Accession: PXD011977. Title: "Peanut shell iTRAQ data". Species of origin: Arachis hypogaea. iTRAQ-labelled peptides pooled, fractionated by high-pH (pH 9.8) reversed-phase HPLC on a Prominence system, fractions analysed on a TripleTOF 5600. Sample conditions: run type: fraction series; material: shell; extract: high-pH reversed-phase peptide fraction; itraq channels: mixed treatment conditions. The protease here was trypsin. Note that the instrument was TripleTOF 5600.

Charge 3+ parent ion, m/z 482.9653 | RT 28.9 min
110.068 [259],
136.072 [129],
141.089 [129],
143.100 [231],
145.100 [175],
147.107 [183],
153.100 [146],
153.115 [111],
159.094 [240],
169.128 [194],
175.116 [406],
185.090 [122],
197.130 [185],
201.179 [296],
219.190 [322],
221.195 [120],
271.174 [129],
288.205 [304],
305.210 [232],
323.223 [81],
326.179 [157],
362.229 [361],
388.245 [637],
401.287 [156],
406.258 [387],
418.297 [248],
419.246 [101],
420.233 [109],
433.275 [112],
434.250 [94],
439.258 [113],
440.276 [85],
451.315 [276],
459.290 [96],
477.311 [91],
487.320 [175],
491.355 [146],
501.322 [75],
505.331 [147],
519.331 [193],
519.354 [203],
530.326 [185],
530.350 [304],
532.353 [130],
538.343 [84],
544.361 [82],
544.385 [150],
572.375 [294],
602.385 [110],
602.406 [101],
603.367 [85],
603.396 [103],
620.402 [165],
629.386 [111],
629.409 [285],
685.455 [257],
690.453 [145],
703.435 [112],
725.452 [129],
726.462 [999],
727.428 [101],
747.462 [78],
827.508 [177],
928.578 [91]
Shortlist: {"(itraq8)-TLTTPVELIR": "99%"}
Formula: C58[13C]7H115N16[15N]O19
Calculated mass: 1445.8760 Da
Share of listed intensity explained: 32%
Bonds covered: 9 of 9
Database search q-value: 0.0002
Measured neutral mass: 1445.874 Da
Residues the ladder does not order: none
Fragment matches: 175.12 y1 | 288.21 y2 | 401.29 y3 | 530.33 y4 | 629.41 y5 | 726.46 y6 | 827.51 y7 | 406.26 b1 | 519.35 b2 | 620.40 b3 | 271.17 y2-NH3 | 602.39 b3-H2O | 703.44 b4-H2O | 491.36 a2 | 439.26 internal PVEL